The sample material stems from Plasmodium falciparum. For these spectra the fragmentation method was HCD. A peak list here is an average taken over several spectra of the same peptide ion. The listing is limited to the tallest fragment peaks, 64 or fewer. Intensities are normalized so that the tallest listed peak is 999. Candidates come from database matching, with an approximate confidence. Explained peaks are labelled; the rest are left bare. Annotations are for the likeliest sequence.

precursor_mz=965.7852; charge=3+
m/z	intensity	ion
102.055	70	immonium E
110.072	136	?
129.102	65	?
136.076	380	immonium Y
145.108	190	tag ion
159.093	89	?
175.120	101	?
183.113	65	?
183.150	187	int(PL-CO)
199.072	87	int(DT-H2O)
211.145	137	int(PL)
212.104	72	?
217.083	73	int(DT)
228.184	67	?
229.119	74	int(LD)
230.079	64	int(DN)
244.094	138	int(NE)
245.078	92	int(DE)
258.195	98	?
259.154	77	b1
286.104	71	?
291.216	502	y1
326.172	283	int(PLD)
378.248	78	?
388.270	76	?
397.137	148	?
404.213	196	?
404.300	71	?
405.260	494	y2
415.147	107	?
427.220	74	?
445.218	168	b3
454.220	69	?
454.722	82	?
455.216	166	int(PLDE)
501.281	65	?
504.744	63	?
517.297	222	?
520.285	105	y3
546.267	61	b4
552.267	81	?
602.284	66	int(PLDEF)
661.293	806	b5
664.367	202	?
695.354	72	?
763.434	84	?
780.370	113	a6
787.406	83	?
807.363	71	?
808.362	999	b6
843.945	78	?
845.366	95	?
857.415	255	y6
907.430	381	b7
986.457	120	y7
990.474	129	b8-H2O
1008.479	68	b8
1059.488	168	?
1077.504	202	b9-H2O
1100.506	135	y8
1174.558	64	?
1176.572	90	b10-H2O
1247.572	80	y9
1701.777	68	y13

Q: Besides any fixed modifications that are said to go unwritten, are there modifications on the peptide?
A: Yes. To be listed: an iTRAQ 4-plex tag on the N-terminus and an iTRAQ 4-plex tag on K23.

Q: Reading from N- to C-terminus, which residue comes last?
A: K = lysine.

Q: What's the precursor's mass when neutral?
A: By the relation M = (m/z − 1.00728) × 3, M is 2894.334 Da.

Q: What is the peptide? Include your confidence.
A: [iTRAQ4plex]-NADTDFVTSVPLDEFNEYSSDNK[iTRAQ4plex]
ID confidence: 99%